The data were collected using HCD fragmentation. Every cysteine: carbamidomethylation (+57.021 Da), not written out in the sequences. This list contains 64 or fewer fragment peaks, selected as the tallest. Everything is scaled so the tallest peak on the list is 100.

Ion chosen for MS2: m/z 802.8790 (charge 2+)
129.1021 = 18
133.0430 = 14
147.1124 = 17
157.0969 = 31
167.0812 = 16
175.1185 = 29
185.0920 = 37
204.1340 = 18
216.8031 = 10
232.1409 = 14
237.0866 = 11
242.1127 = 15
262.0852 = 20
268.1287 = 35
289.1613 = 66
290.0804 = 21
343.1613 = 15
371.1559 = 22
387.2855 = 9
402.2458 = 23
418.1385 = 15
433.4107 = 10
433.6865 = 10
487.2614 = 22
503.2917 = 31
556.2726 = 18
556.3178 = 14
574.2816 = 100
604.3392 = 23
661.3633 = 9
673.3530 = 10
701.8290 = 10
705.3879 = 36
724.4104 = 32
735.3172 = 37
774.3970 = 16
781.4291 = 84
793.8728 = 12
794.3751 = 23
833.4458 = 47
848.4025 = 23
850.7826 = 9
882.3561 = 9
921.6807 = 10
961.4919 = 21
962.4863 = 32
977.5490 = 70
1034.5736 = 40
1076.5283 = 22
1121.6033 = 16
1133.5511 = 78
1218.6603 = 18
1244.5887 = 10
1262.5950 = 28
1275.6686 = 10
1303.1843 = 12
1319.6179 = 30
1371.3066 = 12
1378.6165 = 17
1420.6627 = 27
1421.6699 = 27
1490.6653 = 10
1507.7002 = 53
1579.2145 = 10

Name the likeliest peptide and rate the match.
PSTGEGNEQTTTIGGR, 99%

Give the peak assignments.
1133.5511 -> y11, 289.1613 -> y3, 1507.7002 -> y15, 833.4458 -> y8, 185.0920 -> b2, 705.3879 -> y7, 268.1287 -> b3-H2O, 962.4863 -> y9, 157.0969 -> a2, 503.2917 -> y5, 1319.6179 -> y13, 175.1185 -> y1, 1262.5950 -> y12, 1421.6699 -> y14 iso1, 1420.6627 -> y14, 402.2458 -> y4, 604.3392 -> y6, 1076.5283 -> y10, 167.0812 -> b2-H2O, 343.1613 -> b4, 232.1409 -> y2, 793.8728 -> precursor-H2O++, 701.8290 -> y14-H2O++, 1244.5887 -> y12-H2O, 1490.6653 -> y15-NH3, 882.3561 -> b9-H2O